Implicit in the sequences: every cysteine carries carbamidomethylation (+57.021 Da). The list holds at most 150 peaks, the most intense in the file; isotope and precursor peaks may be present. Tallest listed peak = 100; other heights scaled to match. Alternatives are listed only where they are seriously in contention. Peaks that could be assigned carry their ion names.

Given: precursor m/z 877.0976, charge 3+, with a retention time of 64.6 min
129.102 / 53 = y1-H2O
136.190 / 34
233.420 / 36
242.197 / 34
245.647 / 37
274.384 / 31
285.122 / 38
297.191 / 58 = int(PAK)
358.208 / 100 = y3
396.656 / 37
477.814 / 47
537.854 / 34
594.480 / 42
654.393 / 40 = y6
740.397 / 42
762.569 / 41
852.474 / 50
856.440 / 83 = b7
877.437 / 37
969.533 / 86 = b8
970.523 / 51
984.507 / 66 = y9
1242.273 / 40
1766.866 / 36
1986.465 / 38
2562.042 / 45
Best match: NQSARWLLNSCDSLDQSPAKPNK
Match confidence: 60%
Could also be: none close
Precursor neutral mass: 2628.271 Da

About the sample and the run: Biological source: Trichoplusia ni. Experimental condition: strain: High Five cells; material: purified recombinant human UBR4/KCMF1/CALM1 complex with copurified insect proteins; extract: HisTrap affinity and size-exclusion purification. The proteins were cleaved with trypsin. The instrument in this experiment was Orbitrap Exploris 480; ions were fragmented by HCD.